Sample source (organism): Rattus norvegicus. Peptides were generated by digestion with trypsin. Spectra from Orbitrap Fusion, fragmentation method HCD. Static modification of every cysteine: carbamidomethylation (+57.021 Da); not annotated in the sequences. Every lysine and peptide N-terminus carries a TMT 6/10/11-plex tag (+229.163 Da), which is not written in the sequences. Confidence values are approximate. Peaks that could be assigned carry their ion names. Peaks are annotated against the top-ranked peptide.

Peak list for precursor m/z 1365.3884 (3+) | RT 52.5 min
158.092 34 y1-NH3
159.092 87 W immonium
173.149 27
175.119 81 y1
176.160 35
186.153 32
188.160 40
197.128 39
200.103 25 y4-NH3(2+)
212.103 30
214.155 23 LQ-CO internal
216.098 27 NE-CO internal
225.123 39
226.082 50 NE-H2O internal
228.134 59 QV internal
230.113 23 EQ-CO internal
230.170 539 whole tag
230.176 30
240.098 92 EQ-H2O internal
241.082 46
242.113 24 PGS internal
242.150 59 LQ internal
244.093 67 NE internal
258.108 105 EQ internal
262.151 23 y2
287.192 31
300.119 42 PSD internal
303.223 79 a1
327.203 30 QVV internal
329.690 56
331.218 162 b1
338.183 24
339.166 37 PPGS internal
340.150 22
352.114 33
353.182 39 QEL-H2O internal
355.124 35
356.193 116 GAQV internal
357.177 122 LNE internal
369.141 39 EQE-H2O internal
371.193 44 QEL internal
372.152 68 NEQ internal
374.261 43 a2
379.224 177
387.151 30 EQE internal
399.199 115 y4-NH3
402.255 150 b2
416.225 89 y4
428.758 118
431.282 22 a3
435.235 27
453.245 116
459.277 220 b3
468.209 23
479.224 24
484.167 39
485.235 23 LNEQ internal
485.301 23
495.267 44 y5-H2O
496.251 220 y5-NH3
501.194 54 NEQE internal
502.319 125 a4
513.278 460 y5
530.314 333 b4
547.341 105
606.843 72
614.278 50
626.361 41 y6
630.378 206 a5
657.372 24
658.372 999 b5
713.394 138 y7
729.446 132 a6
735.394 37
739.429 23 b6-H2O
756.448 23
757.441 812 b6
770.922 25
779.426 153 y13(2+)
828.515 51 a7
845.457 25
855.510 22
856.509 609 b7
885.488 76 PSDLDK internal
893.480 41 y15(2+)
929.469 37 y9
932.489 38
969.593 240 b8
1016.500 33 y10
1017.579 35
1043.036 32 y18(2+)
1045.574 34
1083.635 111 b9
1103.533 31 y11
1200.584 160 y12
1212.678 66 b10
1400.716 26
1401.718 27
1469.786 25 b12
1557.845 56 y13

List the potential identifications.
TAGAQVVLNEQELQLWPSDLDKPSSSESLPPGSR, probability 99%

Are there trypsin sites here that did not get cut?
The peptide contains none.

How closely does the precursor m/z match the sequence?
Referenced to the computed m/z of 1365.3864, the error is +1.5 ppm.